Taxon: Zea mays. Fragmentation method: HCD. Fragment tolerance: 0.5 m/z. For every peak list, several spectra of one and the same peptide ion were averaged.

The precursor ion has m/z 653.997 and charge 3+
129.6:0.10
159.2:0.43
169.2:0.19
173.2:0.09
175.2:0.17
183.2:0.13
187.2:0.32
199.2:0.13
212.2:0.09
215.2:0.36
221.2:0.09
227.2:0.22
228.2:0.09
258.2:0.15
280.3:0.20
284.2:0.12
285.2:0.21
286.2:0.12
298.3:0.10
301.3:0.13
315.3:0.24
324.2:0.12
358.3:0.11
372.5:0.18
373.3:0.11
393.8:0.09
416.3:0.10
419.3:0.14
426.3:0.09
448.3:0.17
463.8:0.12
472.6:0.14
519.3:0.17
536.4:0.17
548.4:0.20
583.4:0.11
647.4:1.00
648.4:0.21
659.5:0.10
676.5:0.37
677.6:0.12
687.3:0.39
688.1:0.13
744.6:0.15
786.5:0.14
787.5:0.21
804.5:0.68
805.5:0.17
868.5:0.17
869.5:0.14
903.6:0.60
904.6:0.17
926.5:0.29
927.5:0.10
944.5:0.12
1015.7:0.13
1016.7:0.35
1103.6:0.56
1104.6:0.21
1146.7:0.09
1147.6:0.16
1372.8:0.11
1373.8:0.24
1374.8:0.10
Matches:
#1 M(ox)HYAQPLSIVQQEMLR (0.99)
Modified residues: oxidation on M1 | Monoisotopic mass: 1958.9706 Da | Explained intensity: 52% | Backbone bonds with an ion: 12 of 15
Peak labels:
129.6:0.10 "?"
159.2:0.43 "?"
169.2:0.19 "?"
173.2:0.09 "?"
175.2:0.17 "y1"
183.2:0.13 "?"
187.2:0.32 "?"
199.2:0.13 "?"
212.2:0.09 "?"
215.2:0.36 "?"
221.2:0.09 "?"
227.2:0.22 "?"
228.2:0.09 "?"
258.2:0.15 "?"
280.3:0.20 "?"
284.2:0.12 "?"
285.2:0.21 "b2"
286.2:0.12 "?"
298.3:0.10 "?"
301.3:0.13 "?"
315.3:0.24 "?"
324.2:0.12 "b5^2"
358.3:0.11 "?"
372.5:0.18 "?"
373.3:0.11 "?"
393.8:0.09 "?"
416.3:0.10 "?"
419.3:0.14 "y3"
426.3:0.09 "?"
448.3:0.17 "b3"
463.8:0.12 "b8-18^2"
472.6:0.14 "?"
519.3:0.17 "b4"
536.4:0.17 "?"
548.4:0.20 "y4"
583.4:0.11 "?"
647.4:1.00 "b5"
648.4:0.21 "b5+i"
659.5:0.10 "y5-17"
676.5:0.37 "y5"
677.6:0.12 "y5+i"
687.3:0.39 "?"
688.1:0.13 "?"
744.6:0.15 "?"
786.5:0.14 "y6-18"
787.5:0.21 "y6-17"
804.5:0.68 "y6"
805.5:0.17 "y6+i"
868.5:0.17 "?"
869.5:0.14 "?"
903.6:0.60 "y7"
904.6:0.17 "y7+i"
926.5:0.29 "b8-18"
927.5:0.10 "b8-18+i"
944.5:0.12 "b8"
1015.7:0.13 "?"
1016.7:0.35 "y8"
1103.6:0.56 "y9"
1104.6:0.21 "y9+i"
1146.7:0.09 "?"
1147.6:0.16 "?"
1372.8:0.11 "?"
1373.8:0.24 "?"
1374.8:0.10 "?"